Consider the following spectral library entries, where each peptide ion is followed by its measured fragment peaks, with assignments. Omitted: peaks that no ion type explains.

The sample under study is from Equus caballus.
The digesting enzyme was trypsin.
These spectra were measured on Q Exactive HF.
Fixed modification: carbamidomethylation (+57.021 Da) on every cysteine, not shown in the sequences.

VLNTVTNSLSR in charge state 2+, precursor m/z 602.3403
158.093 14.8 y1-NH3
175.119 66.3 y1
185.165 100.0 a2
213.160 17.7 b2
327.203 13.5 b3
462.272 12.3 y4
677.357 93.5 y6
776.428 55.2 y7
877.470 24.2 y8
991.521 88.3 y9
Probability correct: 0.99

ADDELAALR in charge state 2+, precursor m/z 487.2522
159.077 48.9 a2
175.119 83.8 y1
187.071 45.6 b2
288.205 15.4 y2
302.099 50.5 b3
359.241 67.8 y3
430.278 100.0 y4
543.362 59.7 y5
672.406 23.5 y6
787.431 63.0 y7
902.457 14.9 y8
Probability correct: 0.99

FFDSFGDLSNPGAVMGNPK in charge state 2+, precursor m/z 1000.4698
147.113 6.9 y1
155.082 8.6 int PG
203.067 9.4 int DS
207.113 12.9 int SF-CO
217.098 7.8 int SF-H2O
226.119 16.7 int PGA
226.156 15.0 y2-H2O
235.108 13.1 int SF
244.166 60.4 y2
263.103 11.7 int FD
267.150 75.2 a2
286.140 4.8 int GDL
295.145 30.8 b2
303.113 6.0 int MGN
320.124 18.4 int FGD
325.188 18.7 int PGAV
332.124 28.8 int FDS-H2O
340.162 5.4 int NPGA
341.182 9.2 y3-NH3
350.135 17.3 int FDS
358.209 13.7 y3
398.205 5.7 y4-NH3
407.157 13.5 int DSFG
410.171 24.4 b3
415.231 26.8 y4
456.229 8.4 int PGAVM
479.194 15.5 b4-H2O
497.204 12.1 b4
513.252 4.8 int PGAVMG
529.245 3.0 y5-NH3
546.272 44.6 y5
645.340 21.4 y6
716.375 7.7 y7
773.398 11.4 y8
853.428 9.5 y9-NH3
870.452 100.0 y9
984.493 18.8 y10
1071.528 29.1 y11
1184.608 10.9 y12
1299.638 5.4 y13
1356.661 18.8 y14
Probability correct: 0.99

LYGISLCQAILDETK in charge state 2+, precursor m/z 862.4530
130.087 8.1 y1-NH3
133.043 13.6 Imm-C(cam)
136.076 84.1 Imm-Y
143.118 24.0 int GI-CO
147.113 12.3 y1
171.113 8.3 int GI
173.129 12.2 int IS-CO
183.113 5.2 int IS-H2O
201.124 14.5 int IS
221.093 11.1 int YG
230.150 3.3 y2-H2O
240.135 10.6 int GIS-H2O
248.161 23.3 y2
249.160 100.0 a2
258.145 11.9 int GIS
274.123 2.6 int LC
277.155 65.9 b2
289.096 16.7 int CQ
313.187 5.6 int QAI
316.166 2.8 b3-H2O
334.177 92.7 b3
343.145 2.8 int SLC-H2O
359.194 13.5 y3-H2O
360.134 23.5 int CQA
361.155 2.9 int SLC
377.204 11.6 y3
421.209 3.2 int YGIS
473.219 18.8 int LCQA
492.231 25.8 y4
516.283 8.6 b5-H2O
587.304 3.4 y5-H2O
605.315 44.3 y5
718.399 24.3 y6
789.437 22.8 y7
899.483 3.1 y8-H2O
900.470 11.5 y8-NH3
917.492 7.7 y8
1077.525 33.8 y9
1190.608 8.6 y10
1277.646 38.9 y11
1447.738 9.2 y13
Probability correct: 0.99

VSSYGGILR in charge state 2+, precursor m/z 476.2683
136.076 73.8 Imm-Y
158.093 23.5 y1-NH3
159.113 61.0 a2
169.097 17.6 b2-H2O
175.119 100.0 y1
187.108 14.4 b2
271.177 12.1 y2-NH3
458.309 16.3 y4
515.331 96.1 y5
678.398 18.5 y6
765.430 70.7 y7
852.457 84.2 y8
Probability correct: 0.99